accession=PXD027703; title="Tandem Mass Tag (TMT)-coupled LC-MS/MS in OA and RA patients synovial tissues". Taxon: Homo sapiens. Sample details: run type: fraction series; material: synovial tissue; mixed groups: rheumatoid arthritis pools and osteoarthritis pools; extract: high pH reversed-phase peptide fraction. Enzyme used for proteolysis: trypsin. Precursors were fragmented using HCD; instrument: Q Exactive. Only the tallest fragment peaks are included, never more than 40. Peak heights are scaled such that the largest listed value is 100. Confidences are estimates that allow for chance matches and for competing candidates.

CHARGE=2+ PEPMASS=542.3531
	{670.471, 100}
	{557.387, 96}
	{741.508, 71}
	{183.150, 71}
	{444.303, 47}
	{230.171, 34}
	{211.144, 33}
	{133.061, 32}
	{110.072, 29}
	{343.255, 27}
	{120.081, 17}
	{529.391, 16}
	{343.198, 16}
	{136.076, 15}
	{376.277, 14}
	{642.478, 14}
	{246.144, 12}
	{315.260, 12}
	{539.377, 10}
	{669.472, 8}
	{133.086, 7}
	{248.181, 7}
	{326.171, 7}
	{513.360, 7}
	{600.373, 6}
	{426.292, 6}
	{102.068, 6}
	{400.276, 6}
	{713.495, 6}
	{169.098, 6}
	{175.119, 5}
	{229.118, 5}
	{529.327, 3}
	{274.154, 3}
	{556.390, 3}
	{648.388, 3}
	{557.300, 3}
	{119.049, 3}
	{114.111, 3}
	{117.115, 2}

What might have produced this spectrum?
[+229.1629]-LTLLAPLN (prob. 99%)

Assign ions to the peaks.
b4 670.471
b3 557.387
b5 741.508
internal-PL-CO 183.150
b2 444.303
whole tag 230.171
internal-PL 211.144
y1 133.061
b1 343.255
a3 529.391
y3 343.198
a4 642.478
y2 246.144
a1 315.260
b3-H2O 539.377
y3-NH3 326.171
b2-H2O 426.292
internal-AP 169.098
y2-NH3 229.118

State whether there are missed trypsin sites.
No missed cleavages.

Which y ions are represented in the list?
y1, y2 and y3.

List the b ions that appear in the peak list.
b1, b2, b3, b4 and b5.